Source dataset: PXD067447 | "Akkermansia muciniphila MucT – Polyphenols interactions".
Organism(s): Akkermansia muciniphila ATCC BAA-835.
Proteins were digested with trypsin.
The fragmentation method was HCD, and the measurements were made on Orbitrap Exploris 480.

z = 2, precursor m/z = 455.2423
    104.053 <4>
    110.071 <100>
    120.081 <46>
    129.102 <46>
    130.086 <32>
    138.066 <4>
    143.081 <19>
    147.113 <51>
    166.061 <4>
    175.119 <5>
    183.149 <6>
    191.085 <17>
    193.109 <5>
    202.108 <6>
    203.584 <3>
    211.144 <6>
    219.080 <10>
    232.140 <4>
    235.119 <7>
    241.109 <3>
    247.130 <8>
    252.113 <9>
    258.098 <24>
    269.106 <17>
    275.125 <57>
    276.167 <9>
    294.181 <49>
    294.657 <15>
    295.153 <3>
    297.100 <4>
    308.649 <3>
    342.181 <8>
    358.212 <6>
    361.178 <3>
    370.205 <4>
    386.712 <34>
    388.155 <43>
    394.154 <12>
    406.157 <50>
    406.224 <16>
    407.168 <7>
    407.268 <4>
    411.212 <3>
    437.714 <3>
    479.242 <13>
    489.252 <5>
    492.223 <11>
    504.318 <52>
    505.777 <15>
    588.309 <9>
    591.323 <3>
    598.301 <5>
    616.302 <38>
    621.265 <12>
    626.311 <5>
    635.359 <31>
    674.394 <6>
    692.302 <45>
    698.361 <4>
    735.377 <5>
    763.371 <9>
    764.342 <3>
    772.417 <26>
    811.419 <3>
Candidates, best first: {"HHMPIFK": 0.99}
PTMs: none; Chemical formula: C43H64N12O8S; Calculated monoisotopic mass: 908.4691 Da; Error: +1.1 ppm; Matched intensity: 67%; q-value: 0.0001; Organism: Akkermansia muciniphila
Assigned peaks: 104.053 is imm(M), 110.071 is imm(H), 120.081 is imm(F), 129.102 is y1-H2O, 130.086 is y1-NH3, 147.113 is y1, 183.149 is internal PI-CO, 211.144 is internal PI, 247.130 is a2, 252.113 is b4 2+, 269.106 is internal HM, 275.125 is b2, 294.181 is y2, 342.181 is internal MPI, 358.212 is internal PIF, 386.712 is y6 2+, 388.155 is b3-H2O, 407.268 is y3, 479.242 is internal HMPI, 489.252 is internal MPIF, 504.318 is y4, 588.309 is a5, 616.302 is b5, 635.359 is y5, 735.377 is a6, 763.371 is b6, 772.417 is y6